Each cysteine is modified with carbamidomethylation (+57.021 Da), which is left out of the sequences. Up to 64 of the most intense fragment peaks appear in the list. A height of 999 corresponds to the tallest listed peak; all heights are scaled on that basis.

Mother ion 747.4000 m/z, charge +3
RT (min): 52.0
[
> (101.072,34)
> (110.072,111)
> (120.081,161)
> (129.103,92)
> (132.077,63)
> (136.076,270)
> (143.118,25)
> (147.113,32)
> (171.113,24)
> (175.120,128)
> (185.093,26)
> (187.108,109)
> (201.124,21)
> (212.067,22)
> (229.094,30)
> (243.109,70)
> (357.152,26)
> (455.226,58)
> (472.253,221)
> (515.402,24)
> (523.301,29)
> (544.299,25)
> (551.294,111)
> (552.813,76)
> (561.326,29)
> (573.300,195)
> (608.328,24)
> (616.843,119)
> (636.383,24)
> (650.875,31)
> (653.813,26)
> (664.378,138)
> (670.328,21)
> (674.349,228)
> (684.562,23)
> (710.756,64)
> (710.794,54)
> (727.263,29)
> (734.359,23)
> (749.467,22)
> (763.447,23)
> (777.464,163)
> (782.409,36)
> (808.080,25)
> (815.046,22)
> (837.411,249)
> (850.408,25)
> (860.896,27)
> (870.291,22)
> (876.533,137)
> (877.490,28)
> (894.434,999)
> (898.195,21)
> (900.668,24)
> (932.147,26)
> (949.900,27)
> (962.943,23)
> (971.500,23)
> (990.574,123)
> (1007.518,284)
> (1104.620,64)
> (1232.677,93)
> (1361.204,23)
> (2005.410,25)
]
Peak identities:
| m/z | ion |
|---|---|
| 101.072 | immonium Q |
| 110.072 | immonium H |
| 136.076 | immonium Y |
| 143.118 | a_2+ |
| 171.113 | b_2+ |
| 175.120 | y_1+ |
| 187.108 | SV internal |
| 229.094 | NN internal |
| 243.109 | NQ internal |
| 357.152 | NNQ internal |
| 455.226 | y_4-NH3+ |
| 472.253 | y_4+ |
| 523.301 | a_6+ |
| 544.299 | b_11-NH3++ |
| 551.294 | b_6+ |
| 552.813 | b_11++ |
| 573.300 | y_5+ |
| 608.328 | b_12-NH3++ |
| 616.843 | b_12++ |
| 636.383 | a_7+ |
| 664.378 | b_7+ |
| 674.349 | y_6+ |
| 749.467 | a_8+ |
| 777.464 | b_8+ |
| 837.411 | y_7+ |
| 876.533 | b_9+ |
| 894.434 | y_8+ |
| 990.574 | b_10+ |
| 1007.518 | y_9+ |
| 1104.620 | b_11+ |
| 1232.677 | b_12+ |
Putative peptide: IGGSVHLIVNNQLGYTTPAER selected as M+1 - probable
PTMs: none
Calculated monoisotopic mass: 2238.1757 Da
Matched intensity: 79%
Measured neutral mass: 2239.178 Da (M+1 peak)
Stretches of unproven order: I1-G2, G3-H6, P18-E20

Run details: The sample was sourced from Homo sapiens. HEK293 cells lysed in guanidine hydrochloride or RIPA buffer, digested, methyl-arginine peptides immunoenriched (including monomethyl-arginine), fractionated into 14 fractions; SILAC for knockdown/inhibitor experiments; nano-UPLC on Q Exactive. Experimental condition: strain: HEK293; material: cells; fraction: 11. The protease used was trypsin. Fragmentation: HCD.